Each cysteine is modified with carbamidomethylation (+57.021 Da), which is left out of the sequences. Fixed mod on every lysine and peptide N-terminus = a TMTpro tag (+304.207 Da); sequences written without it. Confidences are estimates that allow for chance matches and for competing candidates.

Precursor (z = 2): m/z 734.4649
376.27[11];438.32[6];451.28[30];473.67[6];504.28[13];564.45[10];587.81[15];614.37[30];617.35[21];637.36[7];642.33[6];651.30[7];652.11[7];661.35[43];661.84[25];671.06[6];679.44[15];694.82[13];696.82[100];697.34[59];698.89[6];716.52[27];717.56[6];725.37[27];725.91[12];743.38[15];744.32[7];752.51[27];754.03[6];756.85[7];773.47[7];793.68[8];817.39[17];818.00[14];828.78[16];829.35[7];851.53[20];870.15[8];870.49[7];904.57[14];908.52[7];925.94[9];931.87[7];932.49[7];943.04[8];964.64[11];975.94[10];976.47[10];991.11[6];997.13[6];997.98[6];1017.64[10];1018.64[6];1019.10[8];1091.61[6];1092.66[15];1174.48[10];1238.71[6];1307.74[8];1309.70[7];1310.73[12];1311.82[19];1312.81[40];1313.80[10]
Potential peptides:
#1 AQLVGMLK: high, 99%
PTMs: only the fixed ones
Theoretical neutral mass: 1466.9140 Da
Matched intensity: 27%
Bond coverage: 7 of 7
Taxon: Streptomyces formicae
Precursor neutral mass: 1466.915 Da
Residues the ladder does not order: none
Matched peaks: b1 376.27, y1 451.28, b2 504.28, y2 564.45, b3 617.35, b4 716.52, b4 iso1 717.56, parent-H2O++ 725.37, y4 752.51, b5 773.47, y5 851.53, b6 904.57, y6 964.64, b7 1017.64, b7 iso1 1018.64, y7 1092.66

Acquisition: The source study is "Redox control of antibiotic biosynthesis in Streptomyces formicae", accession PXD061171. The sample was taken from Streptomyces formicae. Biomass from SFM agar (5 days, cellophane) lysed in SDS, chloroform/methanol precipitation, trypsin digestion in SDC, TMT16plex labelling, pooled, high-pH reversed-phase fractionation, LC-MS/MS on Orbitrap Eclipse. Recorded for this sample: material: whole-cell biomass; medium: SFM agar; time: 5 days growth. Protein cleavage by trypsin. Run on Orbitrap Eclipse, fragmented with CID. Expect fragment mass errors of up to 0.5 m/z.